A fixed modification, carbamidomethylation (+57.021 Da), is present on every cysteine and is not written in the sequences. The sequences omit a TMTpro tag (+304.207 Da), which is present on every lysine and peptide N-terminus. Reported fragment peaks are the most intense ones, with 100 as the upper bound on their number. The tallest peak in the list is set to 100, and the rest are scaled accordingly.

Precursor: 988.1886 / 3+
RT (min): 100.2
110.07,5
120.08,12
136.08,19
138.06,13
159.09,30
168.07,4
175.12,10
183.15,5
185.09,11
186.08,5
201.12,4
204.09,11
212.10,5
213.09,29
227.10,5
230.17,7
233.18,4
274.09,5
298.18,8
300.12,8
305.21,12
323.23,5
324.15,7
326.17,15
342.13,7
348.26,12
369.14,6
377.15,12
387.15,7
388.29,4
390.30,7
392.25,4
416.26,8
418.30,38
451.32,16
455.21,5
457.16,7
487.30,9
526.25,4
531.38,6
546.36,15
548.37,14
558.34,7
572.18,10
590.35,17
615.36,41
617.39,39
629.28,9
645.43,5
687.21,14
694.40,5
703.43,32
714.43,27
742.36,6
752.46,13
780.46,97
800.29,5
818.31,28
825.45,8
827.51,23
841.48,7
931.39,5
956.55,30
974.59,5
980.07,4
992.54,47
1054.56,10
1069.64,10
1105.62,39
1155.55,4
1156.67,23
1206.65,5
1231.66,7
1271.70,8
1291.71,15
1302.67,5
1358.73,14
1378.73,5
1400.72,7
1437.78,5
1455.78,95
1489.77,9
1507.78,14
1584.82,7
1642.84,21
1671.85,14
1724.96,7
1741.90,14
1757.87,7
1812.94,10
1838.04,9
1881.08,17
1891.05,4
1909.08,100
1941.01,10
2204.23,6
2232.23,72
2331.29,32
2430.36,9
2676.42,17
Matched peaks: {"175.12": "y1+ +R", "416.26": "y4+ +GAL", "487.30": "y5+ +A", "558.34": "y6+ +A", "615.36": "y7+ +G", "714.43": "y8+ +V", "827.51": "y9+ +L", "956.55": "y10+ +E", "1069.64": "y11+ +L", "1156.67": "y12+ +S", "1271.70": "y13+ +D", "1358.73": "y14+ +S", "1455.78": "y15+ +P", "1584.82": "y16+ +E", "1671.85": "y17+ +S", "418.30": "b1+ +L", "546.36": "b2+ +Q", "617.39": "b3+ +A", "780.46": "b4+ +Y", "992.54": "b6+ +PD", "1105.62": "b7+ +I", "1291.71": "b8+ +W", "1378.73": "b9+ +S", "1507.78": "b10+ +E", "1437.78": "y15-H2O+", "1489.77": "b10-H2O+", "390.30": "a1+", "752.46": "a4+", "185.09": "int PS", "201.12": "int SL", "213.09": "int PD", "227.10": "int EP", "300.12": "int PSD", "326.17": "int PDI", "387.15": "int PSDS", "629.28": "int PSDSLE", "136.08": "imm Y", "159.09": "imm W", "305.21": "tag ion"}
First choice: LQAYPDIWSEPSDSLELVGAAGALR
Estimated confidence: confident
Modified residues: only the fixed ones
Calculated mass: 2961.5408 Da
Precursor error: +1.1 ppm
Share of listed intensity explained: 53%
Backbone bonds with an ion: 21 of 24
Protein: Immunoglobulin superfamily, member 1 (Igsf1, A0A8I6ATC3)
Species: Rattus norvegicus

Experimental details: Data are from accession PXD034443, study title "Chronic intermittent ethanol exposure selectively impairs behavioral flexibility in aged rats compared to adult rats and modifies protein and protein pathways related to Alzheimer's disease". This sample is of Rattus norvegicus origin. Conditions of this sample: material: hippocampus; time: aged (70 weeks old at start); tmt mix: ethanol gavage and water gavage rats; fraction: 24. Digestion of the proteins employed trypsin. Recorded on Q Exactive HF.